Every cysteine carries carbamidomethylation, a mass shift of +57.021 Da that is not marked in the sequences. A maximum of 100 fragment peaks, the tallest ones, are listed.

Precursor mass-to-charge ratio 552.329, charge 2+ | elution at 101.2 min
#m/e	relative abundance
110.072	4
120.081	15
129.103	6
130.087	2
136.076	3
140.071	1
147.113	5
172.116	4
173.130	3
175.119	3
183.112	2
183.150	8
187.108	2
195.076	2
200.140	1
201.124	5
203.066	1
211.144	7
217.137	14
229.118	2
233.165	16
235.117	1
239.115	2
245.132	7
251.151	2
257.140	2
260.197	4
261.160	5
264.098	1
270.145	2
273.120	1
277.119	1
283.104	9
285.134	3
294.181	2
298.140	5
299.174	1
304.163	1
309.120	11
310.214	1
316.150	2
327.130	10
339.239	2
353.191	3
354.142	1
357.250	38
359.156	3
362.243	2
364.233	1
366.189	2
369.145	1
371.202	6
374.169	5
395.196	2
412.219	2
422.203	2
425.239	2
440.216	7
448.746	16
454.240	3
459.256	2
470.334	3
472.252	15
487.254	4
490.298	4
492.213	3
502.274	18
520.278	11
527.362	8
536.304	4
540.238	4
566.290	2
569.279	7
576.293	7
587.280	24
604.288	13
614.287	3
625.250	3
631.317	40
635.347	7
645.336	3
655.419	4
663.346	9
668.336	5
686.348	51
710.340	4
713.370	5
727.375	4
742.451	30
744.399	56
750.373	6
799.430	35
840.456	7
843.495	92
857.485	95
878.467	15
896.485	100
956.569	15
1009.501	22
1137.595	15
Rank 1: FLTSQGLPIK
Estimated probability: 0.99
PTMs: none; Matched intensity: 24%; Backbone bonds with an ion: 9 of 9; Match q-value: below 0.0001; Protein match: Putative transmembrane protein (BN1205_025230, V4Z655); Measured neutral mass: 1102.643 Da
Explained peaks: {"y8": 843.495, "y3": 357.250, "y7": 742.451, "a2": 233.165, "F immonium": 120.081, "y9": 956.569, "y5": 527.362, "y1-H2O": 129.103, "b2": 261.160, "y1": 147.113, "int TSQG": 374.169, "y6": 655.419, "y2": 260.197, "y4": 470.334, "y1-NH3": 130.087, "y3-H2O": 339.239, "int QGL": 299.174, "int SQG": 273.120}
Another precursor seems to contribute: MILLEVNNR, 2+, precursor 551.31. Ions: y1 175.119, b2 245.132, y4 502.274, y5 631.317, y6 744.399, y7 857.485

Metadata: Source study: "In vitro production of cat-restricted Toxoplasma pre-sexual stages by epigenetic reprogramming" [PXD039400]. Organisms in this study: Homo sapiens and Toxoplasma gondii RH. Recorded for this sample: strain: RH AP2XII-1 mAID / AP2XI-2 mAID; material: infected human foreskin fibroblast cells; genotype: AP2XII-1 and AP2XI-2 conditional double knockdown (auxin-inducible degron); treatment: indole-3-acetic acid (AP2 depletion); time: 48 h; medium: DMEM with 10% fetal bovine serum. Cleaved with trypsin. The spectra were recorded on Q Exactive HF.